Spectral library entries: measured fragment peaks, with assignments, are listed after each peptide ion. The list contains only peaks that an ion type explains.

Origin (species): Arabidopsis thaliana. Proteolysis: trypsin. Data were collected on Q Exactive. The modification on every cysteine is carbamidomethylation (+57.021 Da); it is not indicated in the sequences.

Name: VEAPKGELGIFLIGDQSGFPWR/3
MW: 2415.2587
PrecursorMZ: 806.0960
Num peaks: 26
175.119 12 y(1)
201.123 5 a(2)
229.118 9 b(2)
233.165 6 int IF-CO
261.159 7 int IF
300.154 6 b(3)
441.224 7 y(3)-NH3
458.251 47 y(3)
497.782 6 b(10)²⁺
571.318 10 b(11)²⁺
582.324 9 b(6)
605.321 9 y(4)
662.339 20 y(5)
749.371 25 y(6)
860.406 6 y(7)-NH3
877.427 19 y(7)
881.476 19 b(9)
992.456 21 y(8)
994.560 42 b(10)
1028.545 5 b(20)²⁺
1032.464 5 y(9)-NH3
1049.481 100 y(9)
1141.626 35 b(11)
1162.566 33 y(10)
1254.712 15 b(12)
1275.653 10 y(11)
Conf.: very strong, 98%